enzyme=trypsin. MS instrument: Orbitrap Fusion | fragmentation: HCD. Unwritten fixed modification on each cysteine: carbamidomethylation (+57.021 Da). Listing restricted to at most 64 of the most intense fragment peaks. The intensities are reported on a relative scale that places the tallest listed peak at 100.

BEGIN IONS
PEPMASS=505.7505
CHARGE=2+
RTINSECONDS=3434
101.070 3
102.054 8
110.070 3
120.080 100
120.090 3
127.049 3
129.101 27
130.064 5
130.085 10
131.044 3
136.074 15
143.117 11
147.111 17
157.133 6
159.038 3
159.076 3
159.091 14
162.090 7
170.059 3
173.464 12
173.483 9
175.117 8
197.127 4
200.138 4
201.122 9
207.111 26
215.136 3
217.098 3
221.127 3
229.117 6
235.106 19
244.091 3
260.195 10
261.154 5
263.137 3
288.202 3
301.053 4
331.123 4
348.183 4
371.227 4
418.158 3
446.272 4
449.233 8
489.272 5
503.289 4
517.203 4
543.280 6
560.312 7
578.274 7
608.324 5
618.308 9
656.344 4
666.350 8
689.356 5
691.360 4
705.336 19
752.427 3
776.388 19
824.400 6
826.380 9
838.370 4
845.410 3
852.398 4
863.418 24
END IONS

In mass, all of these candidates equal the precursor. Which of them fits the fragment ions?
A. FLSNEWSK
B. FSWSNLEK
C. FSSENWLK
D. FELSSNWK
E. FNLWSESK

C: FSSENWLK. A count of matched b and y ions gives 2 for A, 5 for B, 8 for C, 2 for D and 2 for E.

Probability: 99%
Peak assignments: 102.054 (immonium E) | 120.080 (immonium F) | 129.101 (y1-H2O) | 130.085 (y1-NH3) | 147.111 (y1) | 159.091 (immonium W) | 207.111 (a2) | 217.098 (b2-H2O) | 235.106 (b2) | 244.091 (int(EN)) | 260.195 (y2) | 331.123 (int(SEN)) | 446.272 (y3) | 517.203 (int(SENW)) | 560.312 (y4) | 689.356 (y5) | 776.388 (y6) | 845.410 (y7-H2O) | 863.418 (y7)